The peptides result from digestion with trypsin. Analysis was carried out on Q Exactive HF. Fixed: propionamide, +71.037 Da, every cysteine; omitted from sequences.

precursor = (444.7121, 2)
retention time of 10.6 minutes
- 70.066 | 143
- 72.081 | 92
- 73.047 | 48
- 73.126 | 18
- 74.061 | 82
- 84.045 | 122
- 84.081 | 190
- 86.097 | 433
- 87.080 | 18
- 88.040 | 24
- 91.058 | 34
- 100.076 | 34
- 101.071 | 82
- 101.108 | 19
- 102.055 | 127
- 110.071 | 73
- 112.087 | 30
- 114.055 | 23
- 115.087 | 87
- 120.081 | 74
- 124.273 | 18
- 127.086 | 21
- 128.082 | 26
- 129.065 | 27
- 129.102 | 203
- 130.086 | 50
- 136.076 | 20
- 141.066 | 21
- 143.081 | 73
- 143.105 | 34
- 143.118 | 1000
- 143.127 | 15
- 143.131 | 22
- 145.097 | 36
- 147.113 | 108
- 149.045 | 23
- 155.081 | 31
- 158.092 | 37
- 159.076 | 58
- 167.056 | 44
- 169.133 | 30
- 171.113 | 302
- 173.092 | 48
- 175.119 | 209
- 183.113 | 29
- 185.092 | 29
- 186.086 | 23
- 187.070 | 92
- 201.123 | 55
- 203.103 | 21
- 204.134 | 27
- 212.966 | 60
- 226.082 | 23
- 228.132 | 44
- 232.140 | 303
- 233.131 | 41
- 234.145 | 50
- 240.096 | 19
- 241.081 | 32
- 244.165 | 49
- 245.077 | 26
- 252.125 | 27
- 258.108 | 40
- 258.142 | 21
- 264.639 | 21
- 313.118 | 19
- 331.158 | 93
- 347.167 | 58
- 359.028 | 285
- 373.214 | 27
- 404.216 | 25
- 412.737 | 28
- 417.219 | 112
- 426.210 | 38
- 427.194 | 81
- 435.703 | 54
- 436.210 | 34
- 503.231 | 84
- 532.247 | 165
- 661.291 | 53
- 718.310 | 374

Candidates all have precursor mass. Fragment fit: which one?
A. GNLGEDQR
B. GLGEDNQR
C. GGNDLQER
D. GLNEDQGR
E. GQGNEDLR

B
b and y ions that find a matching peak: 1 for A, 7 for B, 1 for C, 4 for D and 2 for E.

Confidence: very strong, 99%
Annotated peaks:
a2: 143.118
immonium L/I: 86.097
y6: 718.310
b2: 171.113
y1: 175.119
y4: 532.247
immonium E: 102.055
immonium E-H2O: 84.045
y3: 417.219
internal GE: 187.070
immonium Q: 101.071
internal GE-CO: 159.076
precursor-H2O^2: 435.703
y5: 661.291
b3: 228.132
y1-NH3: 158.092
immonium R-NH3: 112.087
internal ED: 245.077
immonium D: 88.040